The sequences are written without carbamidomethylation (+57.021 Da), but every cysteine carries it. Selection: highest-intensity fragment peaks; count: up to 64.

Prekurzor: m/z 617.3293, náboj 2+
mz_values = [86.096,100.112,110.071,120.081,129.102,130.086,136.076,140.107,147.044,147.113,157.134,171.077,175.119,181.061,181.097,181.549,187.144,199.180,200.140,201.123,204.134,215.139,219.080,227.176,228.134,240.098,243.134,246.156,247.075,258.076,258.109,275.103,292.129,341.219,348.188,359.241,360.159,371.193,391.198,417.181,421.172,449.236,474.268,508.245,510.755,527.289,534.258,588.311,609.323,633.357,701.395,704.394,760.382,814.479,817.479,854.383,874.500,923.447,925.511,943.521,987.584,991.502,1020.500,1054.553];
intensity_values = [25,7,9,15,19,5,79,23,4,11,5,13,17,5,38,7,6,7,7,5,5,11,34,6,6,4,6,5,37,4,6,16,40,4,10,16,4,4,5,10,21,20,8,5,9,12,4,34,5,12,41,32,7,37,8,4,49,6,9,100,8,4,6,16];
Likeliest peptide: DMIGIAK(prop)TGSGK
Certainty: 90%
PTMs: propionylation on K7
Theoretical neutral mass: 1232.6435 Da
Mass error: +0.5 ppm
Intensity explained: 29%
Source protein: ATP-dependent RNA helicase DDX42 (DDX42, Q86XP3)
Position in protein: 292-303
Taxon: Homo sapiens
Measured neutral mass: 1232.644 Da
Stretches of unproven order: D1-M2, G9-S10
Ions assigned: y1 = 147.113, y2 = 204.134, y4 = 348.188, y5 = 449.236, y6 = 633.357, y7 = 704.394, y8 = 817.479, y9 = 874.500, y10 = 987.584, b2 = 247.075, b3 = 360.159, b4 = 417.181, y1-H2O = 129.102, y1-NH3 = 130.086, a2 = 219.080, Imm-L/I = 86.096

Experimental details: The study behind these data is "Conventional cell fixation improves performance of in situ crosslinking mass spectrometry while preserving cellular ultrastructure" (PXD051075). Species listed for the study: Escherichia coli and Homo sapiens. Conditions of this sample: strain: A549; material: cells; treatment: 4% formaldehyde fixation; dose: 1 mM labeling reagent; time: 30 min labeling; medium: Ham's F-12K with 10% FBS. Digestion was done with trypsin. For these measurements the instrument was Orbitrap Eclipse and fragmentation was done by HCD.